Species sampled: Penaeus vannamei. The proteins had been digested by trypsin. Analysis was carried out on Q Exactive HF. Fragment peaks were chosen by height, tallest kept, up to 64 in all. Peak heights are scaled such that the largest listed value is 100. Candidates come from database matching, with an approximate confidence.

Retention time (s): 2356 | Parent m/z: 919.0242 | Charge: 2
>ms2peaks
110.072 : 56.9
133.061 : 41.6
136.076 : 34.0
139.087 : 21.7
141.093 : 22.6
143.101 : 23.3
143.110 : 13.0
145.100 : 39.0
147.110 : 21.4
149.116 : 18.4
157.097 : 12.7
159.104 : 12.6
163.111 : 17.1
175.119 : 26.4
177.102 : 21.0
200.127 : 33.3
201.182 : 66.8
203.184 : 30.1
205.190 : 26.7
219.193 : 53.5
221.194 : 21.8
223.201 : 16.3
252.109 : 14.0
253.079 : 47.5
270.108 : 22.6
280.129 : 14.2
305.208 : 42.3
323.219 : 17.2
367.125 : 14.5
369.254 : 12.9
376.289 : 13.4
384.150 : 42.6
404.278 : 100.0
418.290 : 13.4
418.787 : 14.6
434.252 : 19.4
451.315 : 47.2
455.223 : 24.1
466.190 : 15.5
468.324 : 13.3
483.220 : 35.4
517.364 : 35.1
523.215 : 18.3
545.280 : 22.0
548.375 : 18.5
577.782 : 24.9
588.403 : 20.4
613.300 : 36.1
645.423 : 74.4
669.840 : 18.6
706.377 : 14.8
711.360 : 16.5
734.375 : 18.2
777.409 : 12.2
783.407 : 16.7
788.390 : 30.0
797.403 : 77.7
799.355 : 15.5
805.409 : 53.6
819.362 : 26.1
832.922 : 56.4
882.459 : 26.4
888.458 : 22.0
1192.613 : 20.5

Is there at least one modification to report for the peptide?
Yes, specifically an iTRAQ 8-plex tag on the N-terminus and an iTRAQ 8-plex tag on K11.

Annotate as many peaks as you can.
451.315 -> y1; 548.375 -> y2; 645.423 -> y3; 404.278 -> b1; 517.364 -> b2; 588.403 -> b3; 1192.613 -> b8; 376.289 -> a1

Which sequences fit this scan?
1. [+304.2054]-VIATMEENPPK[+304.2054] (0.99)

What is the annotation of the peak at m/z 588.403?
m/z 588.403, ion b3, the first 3 residues (VIA), charge 1+.

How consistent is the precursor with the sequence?
theoretical_mz=919.0211; error=+3.4 ppm.

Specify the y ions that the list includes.
y1, y2 and y3.

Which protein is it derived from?
Signal peptidase complex subunit 2 (C7M84_006251, A0A3R7PKZ7), residues 5 to 15.